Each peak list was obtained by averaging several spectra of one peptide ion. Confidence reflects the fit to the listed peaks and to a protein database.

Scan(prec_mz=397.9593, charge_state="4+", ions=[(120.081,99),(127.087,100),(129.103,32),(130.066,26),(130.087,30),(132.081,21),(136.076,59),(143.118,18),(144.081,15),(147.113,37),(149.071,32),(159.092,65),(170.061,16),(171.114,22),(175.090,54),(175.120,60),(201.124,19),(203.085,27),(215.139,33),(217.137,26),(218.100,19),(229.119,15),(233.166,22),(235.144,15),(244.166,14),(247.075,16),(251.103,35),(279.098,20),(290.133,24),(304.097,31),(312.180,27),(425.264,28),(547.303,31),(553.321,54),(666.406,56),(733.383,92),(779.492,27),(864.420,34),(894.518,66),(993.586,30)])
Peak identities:
y1 +R: 175.120
y2 +H: 312.180
y3 +I: 425.264
y4 +Q: 553.321
y5 +L: 666.406
y6 +I: 779.492
y7 +D: 894.518
y8 +V: 993.586
b2 +LG: 171.114
a2: 143.118
Y immonium: 136.076
Best candidate: LGM[Oxidation]DYVDILQIHR (0.99)
Molecular formula: C70H113N19O21S
Share of listed intensity explained: 31%
Cleavages seen: 9 of 12
From protein: 1-deoxyxylulose-5-phosphate synthase YajO (yajO, P77735)
Residues: 116-128
Residues the ladder does not order: L1-G2, M3-Y5

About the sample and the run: The biological material was derived from Escherichia coli. The method of fragmentation was HCD.